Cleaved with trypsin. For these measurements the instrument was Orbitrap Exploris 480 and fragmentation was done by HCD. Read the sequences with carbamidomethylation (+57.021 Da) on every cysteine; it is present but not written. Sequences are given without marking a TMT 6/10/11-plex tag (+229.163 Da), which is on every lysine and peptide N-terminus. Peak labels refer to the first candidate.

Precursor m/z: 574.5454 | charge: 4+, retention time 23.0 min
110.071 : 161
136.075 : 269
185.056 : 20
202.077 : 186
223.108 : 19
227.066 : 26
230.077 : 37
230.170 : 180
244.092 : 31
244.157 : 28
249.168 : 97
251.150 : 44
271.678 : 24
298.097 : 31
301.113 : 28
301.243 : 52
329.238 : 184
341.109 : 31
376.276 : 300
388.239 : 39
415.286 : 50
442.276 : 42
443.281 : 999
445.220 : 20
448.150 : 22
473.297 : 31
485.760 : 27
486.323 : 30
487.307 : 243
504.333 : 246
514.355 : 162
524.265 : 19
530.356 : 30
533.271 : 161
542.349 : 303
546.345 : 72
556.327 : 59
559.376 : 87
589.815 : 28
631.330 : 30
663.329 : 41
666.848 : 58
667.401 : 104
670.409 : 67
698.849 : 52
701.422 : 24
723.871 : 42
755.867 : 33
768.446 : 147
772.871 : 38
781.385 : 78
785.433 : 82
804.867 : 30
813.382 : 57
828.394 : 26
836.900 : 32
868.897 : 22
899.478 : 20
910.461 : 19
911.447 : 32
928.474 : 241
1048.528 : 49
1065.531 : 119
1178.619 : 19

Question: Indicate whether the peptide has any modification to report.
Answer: Yep: oxidation on M8.

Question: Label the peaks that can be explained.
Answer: {"376.276": "y_1", "504.333": "y_2", "667.401": "y_3", "768.446": "y_4", "928.474": "y_5", "1065.531": "y_6", "533.271": "y_6 2+", "1178.619": "y_7", "589.815": "y_7 2+", "663.329": "y_8 2+", "698.849": "y_9 2+", "755.867": "y_10 2+", "813.382": "y_11 2+", "329.238": "b_1", "443.281": "b_2", "542.349": "b_3", "670.409": "b_4", "785.433": "b_5", "899.478": "b_6", "486.323": "y_2-H2O", "487.307": "y_2-NH3", "244.157": "y_2-NH3 2+", "910.461": "y_5-H2O", "911.447": "y_5-NH3", "524.265": "y_6-H2O 2+", "631.330": "y_8-CH4SO 2+", "666.848": "y_9-CH4SO 2+", "723.871": "y_10-CH4SO 2+", "781.385": "y_11-CH4SO 2+", "804.867": "y_11-NH3 2+", "868.897": "y_12-NH3 2+", "301.243": "a_1", "415.286": "a_2", "514.355": "a_3", "230.077": "int. DN", "244.092": "int. QD", "251.150": "int. LH", "298.097": "int. HC", "301.113": "int. DNA", "448.150": "int. DNAM[Oxidation]", "110.071": "imm H", "136.075": "imm Y", "230.170": "intact tag"}

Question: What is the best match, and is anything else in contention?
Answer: VNVQDNAM[Oxidation]LHCTYQK, 0.99